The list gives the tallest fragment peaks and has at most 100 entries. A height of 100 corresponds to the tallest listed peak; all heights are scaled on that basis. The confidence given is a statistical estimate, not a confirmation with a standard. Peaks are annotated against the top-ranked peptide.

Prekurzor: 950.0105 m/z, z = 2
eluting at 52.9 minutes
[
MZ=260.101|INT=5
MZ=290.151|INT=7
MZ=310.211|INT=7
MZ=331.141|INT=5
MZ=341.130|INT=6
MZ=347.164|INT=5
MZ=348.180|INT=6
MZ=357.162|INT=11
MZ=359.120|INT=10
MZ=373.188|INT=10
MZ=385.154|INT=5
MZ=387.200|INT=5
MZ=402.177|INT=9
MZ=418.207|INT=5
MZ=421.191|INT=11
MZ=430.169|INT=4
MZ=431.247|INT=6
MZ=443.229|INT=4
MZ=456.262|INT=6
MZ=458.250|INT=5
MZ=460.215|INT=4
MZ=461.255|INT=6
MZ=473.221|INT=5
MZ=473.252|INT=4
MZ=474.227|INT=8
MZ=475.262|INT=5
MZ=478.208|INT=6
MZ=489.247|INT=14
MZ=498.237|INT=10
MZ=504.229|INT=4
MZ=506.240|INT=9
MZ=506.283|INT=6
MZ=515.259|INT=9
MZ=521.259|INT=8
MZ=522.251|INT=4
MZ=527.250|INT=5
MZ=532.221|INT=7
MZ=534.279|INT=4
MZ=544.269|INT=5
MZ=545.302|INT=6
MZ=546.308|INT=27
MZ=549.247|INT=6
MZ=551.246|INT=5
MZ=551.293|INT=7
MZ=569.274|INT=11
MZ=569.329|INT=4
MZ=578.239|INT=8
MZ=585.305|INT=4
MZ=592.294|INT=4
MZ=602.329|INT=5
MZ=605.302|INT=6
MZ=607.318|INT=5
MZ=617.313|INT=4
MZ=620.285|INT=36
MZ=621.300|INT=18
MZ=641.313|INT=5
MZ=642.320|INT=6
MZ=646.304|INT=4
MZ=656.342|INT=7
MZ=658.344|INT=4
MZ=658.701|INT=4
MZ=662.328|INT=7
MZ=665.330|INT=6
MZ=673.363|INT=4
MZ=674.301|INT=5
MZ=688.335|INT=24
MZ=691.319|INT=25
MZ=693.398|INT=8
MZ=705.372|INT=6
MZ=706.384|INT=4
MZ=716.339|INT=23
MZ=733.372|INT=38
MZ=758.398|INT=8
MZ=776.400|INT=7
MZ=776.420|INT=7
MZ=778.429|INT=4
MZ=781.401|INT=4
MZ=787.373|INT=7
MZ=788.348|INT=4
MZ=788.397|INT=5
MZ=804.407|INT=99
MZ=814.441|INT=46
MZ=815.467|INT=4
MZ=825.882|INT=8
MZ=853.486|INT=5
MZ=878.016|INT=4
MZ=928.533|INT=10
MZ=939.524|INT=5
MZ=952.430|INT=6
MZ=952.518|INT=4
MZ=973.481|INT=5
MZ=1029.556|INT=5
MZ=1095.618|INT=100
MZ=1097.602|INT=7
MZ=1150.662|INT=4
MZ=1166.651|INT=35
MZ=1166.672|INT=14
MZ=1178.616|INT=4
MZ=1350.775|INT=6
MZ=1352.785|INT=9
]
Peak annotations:
mz,ion
814.441,y8
1095.618,y11
1166.651,y12
1350.775,y14
478.208,b4
549.247,b5
620.285,b6
733.372,b7
804.407,b8
532.221,b5-NH3
716.339,b7-NH3
787.373,b8-NH3
592.294,a6
705.372,a7
310.211,internal PLV
331.141,internal AQM
402.177,internal AQMA
Leading candidate: FAQMAALAPALPLVGGDTR
ID confidence: probable, 90%
PTMs: none
Chemical formula: C85H139N23O24S
Precursor mass error: -1.0 ppm
Intensity explained: 43%
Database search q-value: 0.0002
Protein: NADH-ubiquinone oxidoreductase subunit (CCNA_03718, A0A0H3CCA7)
Residues: 165-183
Residues the ladder does not order: F1-M4, P9-L11, P12-R19

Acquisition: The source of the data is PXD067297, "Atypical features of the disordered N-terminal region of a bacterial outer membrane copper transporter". Organism(s): Caulobacter vibrioides NA1000. Conditions of this sample: strain: NA1000; medium: PYE. Proteolytic enzyme: trypsin. The data come from timsTOF Pro.